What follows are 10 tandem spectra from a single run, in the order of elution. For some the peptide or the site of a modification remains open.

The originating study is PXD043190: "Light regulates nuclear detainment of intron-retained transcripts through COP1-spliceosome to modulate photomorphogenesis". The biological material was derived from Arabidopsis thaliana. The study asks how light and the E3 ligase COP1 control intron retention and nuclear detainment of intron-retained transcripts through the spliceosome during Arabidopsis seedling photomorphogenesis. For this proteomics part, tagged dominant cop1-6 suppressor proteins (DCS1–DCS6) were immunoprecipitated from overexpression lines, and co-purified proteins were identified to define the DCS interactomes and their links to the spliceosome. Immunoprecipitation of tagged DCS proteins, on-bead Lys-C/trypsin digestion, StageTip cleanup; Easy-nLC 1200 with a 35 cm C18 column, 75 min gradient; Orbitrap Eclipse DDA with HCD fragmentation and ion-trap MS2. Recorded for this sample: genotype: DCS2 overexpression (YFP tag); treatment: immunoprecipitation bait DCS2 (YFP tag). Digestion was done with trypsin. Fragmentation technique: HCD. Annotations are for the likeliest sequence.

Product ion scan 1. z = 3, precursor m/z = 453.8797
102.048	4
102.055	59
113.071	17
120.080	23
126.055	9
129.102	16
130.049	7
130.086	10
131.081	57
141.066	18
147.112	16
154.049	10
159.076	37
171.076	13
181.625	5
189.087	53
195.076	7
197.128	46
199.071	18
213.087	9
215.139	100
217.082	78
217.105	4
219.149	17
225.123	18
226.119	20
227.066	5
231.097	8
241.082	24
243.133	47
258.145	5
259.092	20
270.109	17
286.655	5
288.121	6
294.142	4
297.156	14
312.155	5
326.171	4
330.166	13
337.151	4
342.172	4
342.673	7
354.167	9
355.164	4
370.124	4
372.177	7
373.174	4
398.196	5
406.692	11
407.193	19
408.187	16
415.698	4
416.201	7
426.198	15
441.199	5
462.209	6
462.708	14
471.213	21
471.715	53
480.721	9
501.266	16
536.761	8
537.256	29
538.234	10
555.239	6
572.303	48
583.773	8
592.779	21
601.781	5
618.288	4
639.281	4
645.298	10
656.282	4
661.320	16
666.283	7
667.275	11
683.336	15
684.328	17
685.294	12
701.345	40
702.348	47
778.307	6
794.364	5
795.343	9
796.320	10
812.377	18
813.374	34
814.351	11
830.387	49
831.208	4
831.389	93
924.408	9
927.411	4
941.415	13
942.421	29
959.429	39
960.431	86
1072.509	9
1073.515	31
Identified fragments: [(102.055, "imm E"), (131.081, "a2"), (830.387, "y7"), (572.303, "y5"), (701.345, "y6"), (959.429, "y8"), (159.076, "b2"), (471.213, "y8-H2O^2"), (812.377, "y7-H2O"), (141.066, "b2-H2O"), (270.109, "b3-H2O"), (147.112, "y1"), (501.266, "y4"), (129.102, "y1-H2O"), (426.198, "int EAD[Dehydrated]K"), (683.336, "y6-H2O"), (297.156, "int AD[Dehydrated]K"), (941.415, "y8-H2O"), (330.166, "int SEL"), (406.692, "y7-H2O^2"), (130.086, "y1-NH3"), (354.167, "int ELE-H2O"), (1072.509, "y9"), (536.761, "y9^2"), (372.177, "int ELE"), (288.121, "b3"), (312.155, "int SEL-H2O"), (258.145, "y2-H2O"), (286.655, "y5^2"), (342.172, "y6-H2O^2"), (415.698, "y7^2")]
Likeliest peptide: ASELEEEAD[Dehydrated]KEK
How sure: 0.60
Other contenders: ASELEEEADKE[Dehydrated]K (confidence 0.30)
These differ only in where the modification sits.
Observed mass: 1358.617 Da

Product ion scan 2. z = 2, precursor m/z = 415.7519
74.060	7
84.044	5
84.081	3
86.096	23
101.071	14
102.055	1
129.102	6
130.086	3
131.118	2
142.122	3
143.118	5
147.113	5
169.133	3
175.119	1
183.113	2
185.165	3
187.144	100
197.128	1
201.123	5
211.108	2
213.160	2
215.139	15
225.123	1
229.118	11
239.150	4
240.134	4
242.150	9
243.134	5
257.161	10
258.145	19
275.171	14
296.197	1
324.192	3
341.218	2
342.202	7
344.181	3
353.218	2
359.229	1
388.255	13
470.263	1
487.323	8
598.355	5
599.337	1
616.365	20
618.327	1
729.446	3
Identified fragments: [(187.144, "a2"), (86.096, "imm L/I"), (616.365, "y5"), (258.145, "y2-NH3"), (215.139, "b2"), (275.171, "y2"), (101.071, "imm Q"), (388.255, "y3"), (229.118, "int EV"), (257.161, "y2-H2O"), (242.150, "int IQ"), (487.323, "y4"), (74.060, "a1"), (342.202, "int LEV"), (129.102, "y1-H2O"), (147.113, "y1"), (201.123, "int EV-CO"), (598.355, "y5-H2O"), (84.044, "imm E-H2O"), (243.134, "int LE"), (344.181, "b3"), (130.086, "y1-NH3"), (185.165, "int VI-CO"), (324.192, "int LEV-H2O"), (729.446, "y6"), (84.081, "imm K-NH3"), (341.218, "int VIQ"), (211.108, "int EV-H2O"), (213.160, "int VI"), (102.055, "imm E"), (225.123, "int LE-H2O"), (197.128, "b2-H2O"), (599.337, "y5-NH3"), (470.263, "int EVIQ")]
Likeliest peptide: TLEVIQK
How sure: 0.99
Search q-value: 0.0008
Observed mass: 829.489 Da

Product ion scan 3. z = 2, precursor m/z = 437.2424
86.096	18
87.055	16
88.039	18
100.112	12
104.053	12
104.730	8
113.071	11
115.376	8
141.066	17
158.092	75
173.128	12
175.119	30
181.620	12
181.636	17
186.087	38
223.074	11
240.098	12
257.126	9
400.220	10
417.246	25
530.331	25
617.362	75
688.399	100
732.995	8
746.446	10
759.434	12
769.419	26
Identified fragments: [(688.399, "y6"), (617.362, "y5"), (158.092, "a2"), (186.087, "b2"), (175.119, "y1"), (417.246, "y3"), (530.331, "y4"), (86.096, "imm L/I"), (87.055, "a1"), (240.098, "b3-NH3"), (759.434, "y7"), (400.220, "y3-NH3"), (257.126, "b3")]
Likeliest peptide: NAASLLER
How sure: 0.99
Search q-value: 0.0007
Observed mass: 872.470 Da

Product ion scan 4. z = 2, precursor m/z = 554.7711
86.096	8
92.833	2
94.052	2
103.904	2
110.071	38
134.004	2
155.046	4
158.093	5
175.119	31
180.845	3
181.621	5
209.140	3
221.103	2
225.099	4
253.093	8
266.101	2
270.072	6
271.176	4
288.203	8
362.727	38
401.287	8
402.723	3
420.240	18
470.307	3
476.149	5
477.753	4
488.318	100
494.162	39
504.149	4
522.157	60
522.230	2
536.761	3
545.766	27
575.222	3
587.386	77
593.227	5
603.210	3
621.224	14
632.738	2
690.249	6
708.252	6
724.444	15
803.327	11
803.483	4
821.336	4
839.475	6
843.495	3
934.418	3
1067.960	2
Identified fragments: [(488.318, "y4"), (587.386, "y5"), (522.157, "b5"), (494.162, "a5"), (110.071, "imm H"), (362.727, "y6^2"), (175.119, "y1"), (545.766, "parent-H2O^2"), (420.240, "y7^2"), (724.444, "y6"), (621.224, "b6"), (803.327, "b8-H2O"), (288.203, "y2"), (253.093, "int DH"), (86.096, "imm L/I"), (401.287, "y3"), (708.252, "b7"), (839.475, "y7"), (270.072, "b3"), (690.249, "b7-H2O"), (593.227, "a6"), (158.093, "y1-NH3"), (271.176, "y2-NH3"), (504.149, "b5-H2O"), (477.753, "y8^2"), (225.099, "int DH-CO"), (821.336, "b8"), (155.046, "b2"), (470.307, "y4-H2O"), (934.418, "b9"), (603.210, "b6-H2O")]
Likeliest peptide: GN[Ammonia-loss]DDHVSLIR
How sure: 0.75
Other contenders: something else (confidence 0.25)
Observed mass: 1107.528 Da

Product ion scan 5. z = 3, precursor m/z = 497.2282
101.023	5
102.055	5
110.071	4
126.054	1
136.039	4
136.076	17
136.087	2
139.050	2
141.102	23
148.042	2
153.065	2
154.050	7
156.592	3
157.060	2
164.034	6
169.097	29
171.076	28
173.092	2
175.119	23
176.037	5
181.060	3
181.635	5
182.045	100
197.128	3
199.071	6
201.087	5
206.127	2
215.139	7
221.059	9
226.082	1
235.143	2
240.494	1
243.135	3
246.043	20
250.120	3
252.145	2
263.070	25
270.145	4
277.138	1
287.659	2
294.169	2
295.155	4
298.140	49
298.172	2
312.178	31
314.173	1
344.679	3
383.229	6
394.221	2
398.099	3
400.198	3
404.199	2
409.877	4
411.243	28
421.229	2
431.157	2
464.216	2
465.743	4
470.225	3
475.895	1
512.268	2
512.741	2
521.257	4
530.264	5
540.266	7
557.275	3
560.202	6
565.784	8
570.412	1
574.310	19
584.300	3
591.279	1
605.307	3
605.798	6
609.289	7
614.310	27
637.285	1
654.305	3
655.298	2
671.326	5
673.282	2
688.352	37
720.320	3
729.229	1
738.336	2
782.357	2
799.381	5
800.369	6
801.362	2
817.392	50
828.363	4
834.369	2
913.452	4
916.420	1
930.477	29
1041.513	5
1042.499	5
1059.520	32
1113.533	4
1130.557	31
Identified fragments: [(817.392, "y6"), (298.140, "int PAE"), (688.352, "y5"), (1059.520, "y8"), (1130.557, "y9"), (312.178, "y2"), (930.477, "y7"), (169.097, "int PA"), (411.243, "y3"), (614.310, "y10^2"), (263.070, "b2"), (141.102, "int PA-CO"), (175.119, "y1"), (574.310, "y4"), (136.076, "imm Y"), (565.784, "y9^2"), (609.289, "b6-CH4SO"), (540.266, "int PAEIE"), (215.139, "int EI-CO"), (560.202, "b5"), (800.369, "y6-NH3"), (605.798, "y10-NH3^2"), (199.071, "b2-CH4SO"), (1041.513, "y8-H2O"), (102.055, "imm E"), (201.087, "int AE"), (530.264, "y8^2"), (1042.499, "y8-NH3"), (671.326, "y5-NH3"), (799.381, "y6-H2O"), (465.743, "y7^2"), (110.071, "imm H"), (521.257, "y8-H2O^2"), (1113.533, "y9-NH3"), (295.155, "y2-NH3"), (409.877, "y10^3"), (913.452, "y7-NH3"), (605.307, "y10-H2O^2"), (243.135, "int EI"), (654.305, "int PAEIEN"), (400.198, "y6-H2O^2"), (344.679, "y5^2"), (156.592, "y2^2"), (431.157, "b4"), (294.169, "y2-H2O"), (173.092, "int AE-CO"), (287.659, "y4^2"), (673.282, "b6"), (206.127, "y3^2"), (394.221, "y3-NH3"), (314.173, "int AEI"), (475.895, "parent-CH4SO^3")]
Likeliest peptide: DM[Oxidation]PAEIENYVHR
How sure: 0.99
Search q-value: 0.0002
Observed mass: 1488.663 Da

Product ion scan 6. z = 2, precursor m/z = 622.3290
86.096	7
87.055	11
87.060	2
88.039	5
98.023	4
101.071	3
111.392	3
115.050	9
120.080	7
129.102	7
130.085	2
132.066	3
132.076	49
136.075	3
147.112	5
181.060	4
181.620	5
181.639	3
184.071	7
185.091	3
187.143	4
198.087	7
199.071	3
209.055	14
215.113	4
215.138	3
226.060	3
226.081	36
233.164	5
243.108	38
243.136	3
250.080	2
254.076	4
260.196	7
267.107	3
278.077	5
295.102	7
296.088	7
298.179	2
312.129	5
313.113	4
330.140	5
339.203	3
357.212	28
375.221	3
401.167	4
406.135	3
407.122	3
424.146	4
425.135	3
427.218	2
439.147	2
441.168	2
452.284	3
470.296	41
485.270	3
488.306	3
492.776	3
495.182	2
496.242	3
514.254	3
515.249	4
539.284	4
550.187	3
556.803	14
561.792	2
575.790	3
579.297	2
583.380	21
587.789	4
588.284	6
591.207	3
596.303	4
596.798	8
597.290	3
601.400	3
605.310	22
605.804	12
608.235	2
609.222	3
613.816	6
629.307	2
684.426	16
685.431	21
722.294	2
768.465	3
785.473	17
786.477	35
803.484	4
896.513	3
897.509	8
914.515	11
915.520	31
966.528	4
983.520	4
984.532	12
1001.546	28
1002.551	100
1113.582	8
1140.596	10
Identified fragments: none made
Likeliest peptide: no confident match
Observed mass: 1242.643 Da

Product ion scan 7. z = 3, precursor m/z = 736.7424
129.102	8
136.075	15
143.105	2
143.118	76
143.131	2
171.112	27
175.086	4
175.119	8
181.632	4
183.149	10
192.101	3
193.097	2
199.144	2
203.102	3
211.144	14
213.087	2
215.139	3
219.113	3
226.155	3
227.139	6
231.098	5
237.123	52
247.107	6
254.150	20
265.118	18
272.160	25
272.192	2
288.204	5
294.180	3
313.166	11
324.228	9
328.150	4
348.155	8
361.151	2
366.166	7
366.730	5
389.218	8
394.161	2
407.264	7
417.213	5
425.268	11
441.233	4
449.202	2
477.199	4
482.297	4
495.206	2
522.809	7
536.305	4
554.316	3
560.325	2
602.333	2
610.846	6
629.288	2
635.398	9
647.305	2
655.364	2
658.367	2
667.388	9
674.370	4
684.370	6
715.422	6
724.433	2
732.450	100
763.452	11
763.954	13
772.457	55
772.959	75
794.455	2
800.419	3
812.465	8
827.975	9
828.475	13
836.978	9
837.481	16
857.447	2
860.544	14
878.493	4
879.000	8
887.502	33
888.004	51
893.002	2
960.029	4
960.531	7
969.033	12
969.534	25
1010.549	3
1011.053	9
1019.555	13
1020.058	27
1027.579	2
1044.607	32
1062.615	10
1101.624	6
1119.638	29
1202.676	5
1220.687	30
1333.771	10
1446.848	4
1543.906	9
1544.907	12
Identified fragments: [(732.450, "y6"), (143.118, "a2"), (772.959, "y13^2+i"), (772.457, "y13^2"), (237.123, "int TY-CO"), (888.004, "y15^2+i"), (887.502, "y15^2"), (1220.687, "y10"), (1119.638, "y9"), (1020.058, "y17^2+i"), (171.112, "b2"), (969.534, "y16^2+i"), (272.160, "b3"), (254.150, "b3-H2O"), (265.118, "int TY"), (837.481, "y14^2+i"), (136.075, "imm Y"), (211.144, "int PL"), (860.544, "y7"), (1019.555, "y17^2"), (763.954, "y13-H2O^2+i"), (828.475, "y14-H2O^2+i"), (969.033, "y16^2"), (1544.907, "y13+i"), (763.452, "y13-H2O^2"), (1333.771, "y11"), (183.149, "int PL-CO"), (1062.615, "y8"), (836.978, "y14^2"), (1543.906, "y13"), (635.398, "y5"), (1011.053, "y17-NH3^2"), (667.388, "y11^2"), (324.228, "int PLL"), (827.975, "y14-H2O^2"), (879.000, "y15-H2O^2+i"), (175.119, "y1"), (348.155, "int TYT-H2O"), (960.531, "y16-H2O^2+i"), (366.166, "int TYT"), (610.846, "y10^2"), (684.370, "int PLLTGW[Oxidation]"), (247.107, "int TY-H2O"), (715.422, "y6-NH3"), (366.730, "y6^2"), (288.204, "y2"), (231.098, "int TE"), (1202.676, "y10-H2O"), (417.213, "b4-H2O"), (878.493, "y15-H2O^2"), (441.233, "int TEPL"), (482.297, "int PLLTG"), (1446.848, "y12"), (960.029, "y16-H2O^2"), (328.150, "int TEP"), (1010.549, "y17-H2O^2"), (203.102, "int TE-CO"), (215.139, "int IT"), (226.155, "int KP"), (361.151, "int TGW[Oxidation]"), (560.325, "y9^2"), (213.087, "int TE-H2O"), (647.305, "b6-H2O"), (394.161, "int YTE"), (602.333, "y10-NH3^2"), (495.206, "int TYTE")]
Likeliest peptide: GITYTEPLLTGW[Oxidation]KPPLHIR
How sure: 0.90
Observed mass: 2207.205 Da

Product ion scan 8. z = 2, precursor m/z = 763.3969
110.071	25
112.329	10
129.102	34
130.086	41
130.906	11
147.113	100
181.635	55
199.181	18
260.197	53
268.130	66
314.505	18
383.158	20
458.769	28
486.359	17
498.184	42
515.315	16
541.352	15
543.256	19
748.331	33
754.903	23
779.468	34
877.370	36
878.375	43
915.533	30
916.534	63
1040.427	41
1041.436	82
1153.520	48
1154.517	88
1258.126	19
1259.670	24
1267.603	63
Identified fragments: [(147.113, "y1"), (268.130, "b3"), (260.197, "y2"), (1153.520, "b10"), (498.184, "b5"), (1040.427, "b9"), (130.086, "y1-NH3"), (877.370, "b8"), (129.102, "y1-H2O"), (748.331, "b7"), (915.533, "y7"), (110.071, "imm H"), (383.158, "b4"), (543.256, "int IHEY"), (486.359, "y4")]
Likeliest peptide: AD[Dehydrated]VDDIHEYLLLK
How sure: 0.80
Other contenders: something else (confidence 0.20)
Observed mass: 1524.779 Da

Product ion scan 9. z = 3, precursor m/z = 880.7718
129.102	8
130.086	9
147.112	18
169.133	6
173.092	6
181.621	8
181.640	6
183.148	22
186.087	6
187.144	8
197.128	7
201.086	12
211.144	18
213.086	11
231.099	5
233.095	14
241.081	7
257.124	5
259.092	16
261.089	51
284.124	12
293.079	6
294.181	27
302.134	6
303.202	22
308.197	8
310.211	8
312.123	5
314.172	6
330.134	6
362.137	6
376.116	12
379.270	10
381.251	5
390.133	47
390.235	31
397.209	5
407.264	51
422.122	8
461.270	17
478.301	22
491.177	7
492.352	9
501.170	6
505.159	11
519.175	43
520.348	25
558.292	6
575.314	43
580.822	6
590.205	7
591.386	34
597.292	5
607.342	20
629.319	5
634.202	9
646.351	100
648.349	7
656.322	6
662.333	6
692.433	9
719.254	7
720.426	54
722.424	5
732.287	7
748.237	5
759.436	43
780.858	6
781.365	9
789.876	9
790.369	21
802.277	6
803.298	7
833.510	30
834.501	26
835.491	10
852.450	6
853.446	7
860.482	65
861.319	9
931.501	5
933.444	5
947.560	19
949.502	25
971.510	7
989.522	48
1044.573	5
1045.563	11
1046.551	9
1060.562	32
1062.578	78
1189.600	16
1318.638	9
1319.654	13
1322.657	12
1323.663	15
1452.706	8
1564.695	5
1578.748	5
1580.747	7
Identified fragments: [(646.351, "y7"), (1062.578, "b10"), (860.482, "y9"), (720.426, "b7"), (407.264, "b4"), (261.089, "int ME"), (989.522, "y10"), (390.133, "int MEE"), (575.314, "y6"), (759.436, "y8"), (591.386, "b6"), (390.235, "y4"), (833.510, "b8"), (294.181, "int PPV"), (520.348, "b5"), (303.202, "y3"), (183.148, "a2"), (478.301, "int PPVLA"), (607.342, "int PPVLAE"), (947.560, "b9"), (211.144, "b2"), (147.112, "y1"), (461.270, "y5"), (259.092, "int EE"), (233.095, "int ME-CO"), (201.086, "int AE"), (1045.563, "b10-NH3"), (213.086, "int DP"), (379.270, "a4"), (492.352, "a5"), (692.433, "a7"), (130.086, "y1-NH3"), (129.102, "y1-H2O"), (310.211, "int PVL"), (308.197, "b3"), (971.510, "y10-H2O"), (197.128, "int PV"), (491.177, "int MEET"), (241.081, "int EE-H2O"), (186.087, "int AN"), (173.092, "int AE-CO"), (558.292, "y6-NH3"), (314.172, "int LAE"), (169.133, "int PV-CO"), (629.319, "y7-NH3"), (231.099, "int ET"), (1044.573, "b10-H2O"), (381.251, "int PVLA"), (257.124, "int ANA")]
Likeliest peptide: IPPVLAELNDPMEETETIANASGVK isolated at M+2
How sure: 0.80
Other contenders: IPPVLAELN[Deamidated]DPMEETETIANASGVK isolated at M+1 (confidence 0.05)
The 1 Da shift has two readings: isotope or deamidation.
Observed mass: 2639.294 Da (M+2 peak)

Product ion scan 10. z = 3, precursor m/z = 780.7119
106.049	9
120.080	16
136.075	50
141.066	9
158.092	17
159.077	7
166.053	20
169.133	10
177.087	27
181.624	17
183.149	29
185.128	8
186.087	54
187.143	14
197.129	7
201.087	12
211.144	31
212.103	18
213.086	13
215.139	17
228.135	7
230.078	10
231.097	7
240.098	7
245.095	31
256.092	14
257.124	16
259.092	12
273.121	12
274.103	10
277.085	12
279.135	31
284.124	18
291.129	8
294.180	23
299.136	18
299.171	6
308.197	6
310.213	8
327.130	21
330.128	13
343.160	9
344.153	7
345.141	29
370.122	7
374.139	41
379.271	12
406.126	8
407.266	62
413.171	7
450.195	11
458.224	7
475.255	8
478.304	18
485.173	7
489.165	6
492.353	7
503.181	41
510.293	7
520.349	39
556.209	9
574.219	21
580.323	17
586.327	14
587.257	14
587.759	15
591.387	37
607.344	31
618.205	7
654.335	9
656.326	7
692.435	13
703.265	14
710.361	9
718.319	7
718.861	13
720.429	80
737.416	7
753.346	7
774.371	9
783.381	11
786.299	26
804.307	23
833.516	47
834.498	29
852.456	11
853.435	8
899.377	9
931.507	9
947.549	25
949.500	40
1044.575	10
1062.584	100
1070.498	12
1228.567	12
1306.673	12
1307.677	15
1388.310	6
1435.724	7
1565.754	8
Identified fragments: [(1062.584, "b10"), (720.429, "b7"), (407.266, "b4"), (833.516, "b8"), (374.139, "int PM[Oxidation]E"), (503.181, "int PM[Oxidation]EE"), (520.349, "b5"), (591.387, "b6"), (607.344, "int PPVLAE"), (211.144, "b2"), (345.141, "y4-NH3"), (183.149, "a2"), (177.087, "y2"), (947.549, "b9"), (294.180, "int PPV"), (574.219, "int PM[Oxidation]EEA"), (327.130, "int NDP"), (478.304, "int PPVLA"), (257.124, "int ANA"), (1307.677, "b12+i"), (703.265, "int PM[Oxidation]EEAE"), (692.435, "a7"), (330.128, "int EEA"), (379.271, "a4"), (273.121, "y3-H2O"), (1306.673, "b12"), (274.103, "y3-NH3"), (1044.575, "b10-H2O"), (343.160, "int LND"), (106.049, "y1"), (406.126, "int M[Oxidation]EE"), (291.129, "y3"), (475.255, "y5"), (310.213, "int PVL"), (510.293, "int PVLAE"), (344.153, "y4-H2O"), (1435.724, "b13"), (159.077, "y2-H2O"), (492.353, "a5"), (458.224, "y5-NH3"), (489.165, "int DPM[Oxidation]E"), (299.171, "int IAN"), (308.197, "b3")]
Likeliest peptide: IPPVLAELNDPM[Oxidation]EEAETIANAS
How sure: 0.99
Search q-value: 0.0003
Observed mass: 2339.114 Da